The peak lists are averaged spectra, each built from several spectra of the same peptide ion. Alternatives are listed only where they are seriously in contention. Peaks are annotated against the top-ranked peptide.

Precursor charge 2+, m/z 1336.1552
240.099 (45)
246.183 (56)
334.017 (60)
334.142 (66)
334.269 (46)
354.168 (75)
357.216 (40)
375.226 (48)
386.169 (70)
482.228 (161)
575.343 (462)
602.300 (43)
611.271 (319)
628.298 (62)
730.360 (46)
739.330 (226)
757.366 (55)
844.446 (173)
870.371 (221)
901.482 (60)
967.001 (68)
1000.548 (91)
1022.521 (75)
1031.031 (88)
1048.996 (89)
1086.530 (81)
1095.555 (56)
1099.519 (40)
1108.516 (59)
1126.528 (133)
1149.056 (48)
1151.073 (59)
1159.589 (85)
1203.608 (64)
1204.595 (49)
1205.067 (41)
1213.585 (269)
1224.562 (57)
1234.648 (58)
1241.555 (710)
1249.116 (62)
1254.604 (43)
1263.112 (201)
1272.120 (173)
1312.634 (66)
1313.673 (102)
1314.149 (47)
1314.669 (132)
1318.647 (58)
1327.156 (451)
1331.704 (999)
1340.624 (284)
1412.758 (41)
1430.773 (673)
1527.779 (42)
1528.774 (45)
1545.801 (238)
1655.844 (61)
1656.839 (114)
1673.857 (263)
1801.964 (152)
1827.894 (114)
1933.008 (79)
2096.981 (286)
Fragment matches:
y2	246.183
y3	375.226
y5	575.343
y8	844.446
y9	1000.548
y11	1234.648
y12	1331.704
y13	1430.773
y14	1545.801
y15	1673.857
y16	1801.964
y16²⁺	901.482
y17	1933.008
y17²⁺	967.001
y18²⁺	1031.031
y19²⁺	1095.555
y20²⁺	1159.589
b3	354.168
b4	482.228
b5	611.271
b6	739.330
b7	870.371
b9	1126.528
b10	1241.555
b11	1340.624
b15	1827.894
b18	2096.981
b18²⁺	1048.996
b19²⁺	1099.519
b20²⁺	1149.056
b21²⁺	1213.585
b22²⁺	1263.112
y3-H2O	357.216
y7-NH3	730.360
y12-NH3	1314.669
y13-H2O	1412.758
y14-H2O	1527.779
y14-NH3	1528.774
y15-H2O	1655.844
y15-NH3	1656.839
y18-NH3²⁺	1022.521
y20-NH3²⁺	1151.073
b9-H2O	1108.516
b21-NH3²⁺	1205.067
b22-NH3²⁺	1254.604
a11	1312.634
prec-H2O²⁺	1327.156
int. QEQ	386.169
Suggested sequence: Q[Gln->pyro-Glu]LEQEQMKQDVPSFRPGDTVEVK (secure, 99%)
Mods: cyclisation to pyroglutamate on Q1
Chemical formula: C115H183N31O40S
Calculated mass: 2670.2959 Da
Intensity explained: 88%
Order not shown by the fragments: Q1-E3, S13-F14, P16-D18

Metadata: The origin of the sample is Escherichia coli. Fragmentation by HCD.